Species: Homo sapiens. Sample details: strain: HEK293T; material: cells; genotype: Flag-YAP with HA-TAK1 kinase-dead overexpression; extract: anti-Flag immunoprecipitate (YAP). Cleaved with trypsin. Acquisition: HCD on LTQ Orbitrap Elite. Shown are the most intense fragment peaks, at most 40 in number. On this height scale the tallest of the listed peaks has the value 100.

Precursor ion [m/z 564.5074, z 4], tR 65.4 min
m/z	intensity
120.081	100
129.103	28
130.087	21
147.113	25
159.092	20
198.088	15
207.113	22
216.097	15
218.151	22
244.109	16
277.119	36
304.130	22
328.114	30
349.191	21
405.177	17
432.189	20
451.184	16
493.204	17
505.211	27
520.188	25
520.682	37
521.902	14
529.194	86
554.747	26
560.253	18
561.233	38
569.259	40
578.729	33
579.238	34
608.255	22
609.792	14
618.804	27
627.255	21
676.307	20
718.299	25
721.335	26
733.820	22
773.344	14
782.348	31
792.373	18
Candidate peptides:
1. QSSFEIPDDVPLPAGWEMAK and a calcium ion in place of two protons (+37.947 Da), position not fixed by the fragments (90%)
Protein: Transcriptional coactivator YAP1 (YAP1, P46937); Position in protein: 162-181
What each peak is:
m/z 120.08: F immonium
m/z 561.23: b5-H2O
m/z 277.12: internal FE
m/z 579.24: b5
m/z 782.35: y14++
m/z 129.10: y1-H2O
m/z 721.34: y6
m/z 147.11: y1
m/z 733.82: y13++
m/z 218.15: y2
m/z 349.19: y3
m/z 130.09: y1-NH3
m/z 676.31: y12++
m/z 432.19: b4-H2O
m/z 159.09: W immonium
m/z 560.25: precursor-NH3++++
m/z 792.37: y7
m/z 451.18: internal SSFE
m/z 244.11: internal GW
m/z 198.09: b2-H2O
m/z 216.10: b2
m/z 773.34: y14-H2O++